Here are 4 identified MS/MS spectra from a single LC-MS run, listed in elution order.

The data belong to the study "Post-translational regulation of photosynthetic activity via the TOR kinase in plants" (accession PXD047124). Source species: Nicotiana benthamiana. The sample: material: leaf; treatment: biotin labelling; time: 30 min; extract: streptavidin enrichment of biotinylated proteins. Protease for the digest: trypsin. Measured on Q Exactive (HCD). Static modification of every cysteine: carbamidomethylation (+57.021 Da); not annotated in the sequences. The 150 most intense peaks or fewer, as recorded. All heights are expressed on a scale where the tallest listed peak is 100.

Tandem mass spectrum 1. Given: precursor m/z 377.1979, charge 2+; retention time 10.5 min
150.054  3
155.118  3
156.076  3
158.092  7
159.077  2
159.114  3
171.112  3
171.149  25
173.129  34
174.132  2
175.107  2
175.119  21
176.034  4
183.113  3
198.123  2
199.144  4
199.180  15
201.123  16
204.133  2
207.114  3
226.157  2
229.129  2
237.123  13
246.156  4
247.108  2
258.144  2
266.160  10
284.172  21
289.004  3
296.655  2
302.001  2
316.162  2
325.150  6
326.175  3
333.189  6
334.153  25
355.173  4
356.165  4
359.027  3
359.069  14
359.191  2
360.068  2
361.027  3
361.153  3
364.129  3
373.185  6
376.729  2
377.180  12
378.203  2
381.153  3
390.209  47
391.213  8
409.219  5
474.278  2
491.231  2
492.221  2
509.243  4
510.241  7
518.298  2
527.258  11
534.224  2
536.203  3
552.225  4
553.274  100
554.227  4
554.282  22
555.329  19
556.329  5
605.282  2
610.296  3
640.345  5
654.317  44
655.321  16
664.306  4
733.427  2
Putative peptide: VTYGSAR
Chance of being right: 0.99
Peak labels:
158.09	y1-NH3
159.08	int SA
173.13	a2
174.13	a2 M+1
175.12	y1
183.11	b2-H2O
201.12	b2
229.13	y2-NH3
246.16	y2
316.16	y3-NH3
333.19	y3
373.19	y4-NH3
390.21	y4
391.21	y4 M+1
553.27	y5
554.28	y5 M+1
654.32	y6
655.32	y6 M+1

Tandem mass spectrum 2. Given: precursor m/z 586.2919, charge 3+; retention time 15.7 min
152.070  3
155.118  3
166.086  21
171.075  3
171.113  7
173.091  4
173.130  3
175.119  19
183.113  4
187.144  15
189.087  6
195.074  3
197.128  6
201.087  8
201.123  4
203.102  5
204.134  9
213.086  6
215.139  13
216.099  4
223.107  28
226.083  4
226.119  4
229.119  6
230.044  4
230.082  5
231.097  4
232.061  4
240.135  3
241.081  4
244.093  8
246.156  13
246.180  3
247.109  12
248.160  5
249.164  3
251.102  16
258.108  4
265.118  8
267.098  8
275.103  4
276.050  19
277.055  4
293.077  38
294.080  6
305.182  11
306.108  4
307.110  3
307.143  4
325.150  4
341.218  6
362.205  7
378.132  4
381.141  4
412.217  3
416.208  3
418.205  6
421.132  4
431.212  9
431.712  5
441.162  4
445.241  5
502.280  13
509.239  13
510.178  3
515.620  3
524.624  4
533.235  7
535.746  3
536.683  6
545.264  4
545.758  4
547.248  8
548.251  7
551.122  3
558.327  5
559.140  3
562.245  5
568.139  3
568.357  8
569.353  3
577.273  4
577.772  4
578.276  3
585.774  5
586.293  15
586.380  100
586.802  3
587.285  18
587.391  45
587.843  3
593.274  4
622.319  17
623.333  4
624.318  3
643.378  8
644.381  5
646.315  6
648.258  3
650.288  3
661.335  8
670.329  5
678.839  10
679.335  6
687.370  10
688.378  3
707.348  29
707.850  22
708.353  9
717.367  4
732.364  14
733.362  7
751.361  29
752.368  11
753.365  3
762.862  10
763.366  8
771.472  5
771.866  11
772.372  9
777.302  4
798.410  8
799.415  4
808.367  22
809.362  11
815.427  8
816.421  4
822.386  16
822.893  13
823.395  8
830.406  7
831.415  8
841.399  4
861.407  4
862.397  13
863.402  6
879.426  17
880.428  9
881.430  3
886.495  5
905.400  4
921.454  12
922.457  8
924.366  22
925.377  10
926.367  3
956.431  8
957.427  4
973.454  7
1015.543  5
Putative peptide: ITEGPDEEDKPQITGK
Chance of being right: 0.99
Peak labels:
187.14	a2
197.13	b2-H2O
201.12	y4-NH3 2+
204.13	y2
215.14	b2
305.18	y3
586.29	precursor 3+
643.38	y6
644.38	y6 M+1
670.33	y12-NH3 2+
678.84	y12 2+
707.35	y13 2+
707.85	y13 2+ M+1
708.35	y13 2+ M+2
762.86	y14-H2O 2+
763.37	y14-H2O 2+ M+1
771.47	y7
771.87	y14 2+
772.37	y14 2+ M+1
822.39	y15 2+
822.89	y15 2+ M+1
823.40	y15 2+ M+2
886.50	y8
1015.54	y9

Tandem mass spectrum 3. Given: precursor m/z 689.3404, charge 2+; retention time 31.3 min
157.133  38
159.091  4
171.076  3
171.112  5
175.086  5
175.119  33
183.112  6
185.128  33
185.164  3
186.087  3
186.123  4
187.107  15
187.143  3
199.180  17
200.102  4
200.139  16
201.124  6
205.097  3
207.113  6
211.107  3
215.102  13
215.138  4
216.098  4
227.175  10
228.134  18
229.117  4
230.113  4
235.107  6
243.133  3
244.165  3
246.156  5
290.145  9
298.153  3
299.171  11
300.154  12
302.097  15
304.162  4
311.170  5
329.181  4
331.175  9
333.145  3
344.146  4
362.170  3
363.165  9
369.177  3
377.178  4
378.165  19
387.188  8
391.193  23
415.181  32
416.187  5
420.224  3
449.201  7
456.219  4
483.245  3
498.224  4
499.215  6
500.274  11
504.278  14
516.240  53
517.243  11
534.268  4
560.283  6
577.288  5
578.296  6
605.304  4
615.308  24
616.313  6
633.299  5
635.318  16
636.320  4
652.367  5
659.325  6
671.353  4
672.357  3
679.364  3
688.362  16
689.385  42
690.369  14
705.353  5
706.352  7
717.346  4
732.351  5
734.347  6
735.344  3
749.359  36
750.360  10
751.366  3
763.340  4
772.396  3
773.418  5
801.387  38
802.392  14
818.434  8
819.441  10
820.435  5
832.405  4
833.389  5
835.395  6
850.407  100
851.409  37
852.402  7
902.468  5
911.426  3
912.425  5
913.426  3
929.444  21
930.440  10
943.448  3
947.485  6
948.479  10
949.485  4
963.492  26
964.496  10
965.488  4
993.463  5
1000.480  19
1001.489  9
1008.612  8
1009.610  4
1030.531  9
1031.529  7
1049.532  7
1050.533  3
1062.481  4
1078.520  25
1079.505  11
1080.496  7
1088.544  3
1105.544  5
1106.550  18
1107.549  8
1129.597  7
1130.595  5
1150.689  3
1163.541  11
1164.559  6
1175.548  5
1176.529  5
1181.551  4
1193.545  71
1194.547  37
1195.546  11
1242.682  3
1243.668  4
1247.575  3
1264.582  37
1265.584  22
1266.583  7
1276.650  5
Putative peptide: IADDITNMISER
Chance of being right: 0.99
Peak labels:
157.13	a2
175.12	y1
183.11	int IS-H2O
185.13	b2
187.14	int IT-CO
201.12	int IS
215.14	int IT
216.10	int TN
229.12	int DI
300.15	b3
302.10	int ADD
304.16	y2
311.17	int ITN-H2O
329.18	int ITN
344.15	int DDI
387.19	a4
391.19	y3
415.18	b4
416.19	b4 M+1
504.28	y4
635.32	y5
636.32	y5 M+1
749.36	y6
750.36	y6 M+1
751.37	y6 M+2
833.39	y7-NH3
850.41	y7
851.41	y7 M+1
963.49	y8
964.50	y8 M+1
1078.52	y9
1176.53	y10-NH3
1193.55	y10
1194.55	y10 M+1
1195.55	y10 M+2
1264.58	y11
1265.58	y11 M+1
1266.58	y11 M+2
Looks chimeric with: LLEYGNMLVQEQENVKR (3+), giving b2 227.18, y7 902.47, y8 1030.53, y9 1129.60, y10 1242.68

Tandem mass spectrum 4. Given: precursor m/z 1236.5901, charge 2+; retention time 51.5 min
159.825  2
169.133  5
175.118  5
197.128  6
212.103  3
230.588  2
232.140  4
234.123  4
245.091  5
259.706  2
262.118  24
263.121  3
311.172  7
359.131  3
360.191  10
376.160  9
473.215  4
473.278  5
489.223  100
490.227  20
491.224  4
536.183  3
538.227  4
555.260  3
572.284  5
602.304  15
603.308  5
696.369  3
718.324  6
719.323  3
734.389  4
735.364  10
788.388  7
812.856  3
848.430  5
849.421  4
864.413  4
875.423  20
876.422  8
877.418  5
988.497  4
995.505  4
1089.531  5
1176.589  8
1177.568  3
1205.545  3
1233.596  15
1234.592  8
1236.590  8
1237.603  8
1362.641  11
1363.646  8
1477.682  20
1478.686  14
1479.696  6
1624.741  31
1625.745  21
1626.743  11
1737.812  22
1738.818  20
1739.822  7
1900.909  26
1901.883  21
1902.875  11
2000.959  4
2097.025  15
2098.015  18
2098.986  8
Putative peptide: NFNPVYLFDEGSTISWIPCGR
Chance of being right: 0.99
Peak labels:
169.13	int PV-CO
175.12	y1
197.13	int PV
212.10	int NP
232.14	y2
234.12	a2
245.09	b2-NH3
262.12	b2
263.12	b2 M+1
311.17	int NPV
359.13	b3-NH3
360.19	int PVY
376.16	b3
473.22	b4
473.28	int PVYL
489.22	y4
490.23	y4 M+1
555.26	b5-NH3
572.28	b5
602.30	y5
603.31	y5 M+1
718.32	b6-NH3
719.32	b6-NH3 M+1
788.39	y6
848.43	b7
875.42	y7
876.42	y7 M+1
877.42	y7 M+2
988.50	y8
995.51	b8
1089.53	y9
1176.59	y10
1233.60	y11
1234.59	y11 M+1
1236.59	precursor 2+
1362.64	y12
1363.65	y12 M+1
1477.68	y13
1478.69	y13 M+1
1479.70	y13 M+2
1624.74	y14
1625.75	y14 M+1
1626.74	y14 M+2
1737.81	y15
1738.82	y15 M+1
1739.82	y15 M+2
1900.91	y16
2097.03	y18
2098.02	y18 M+1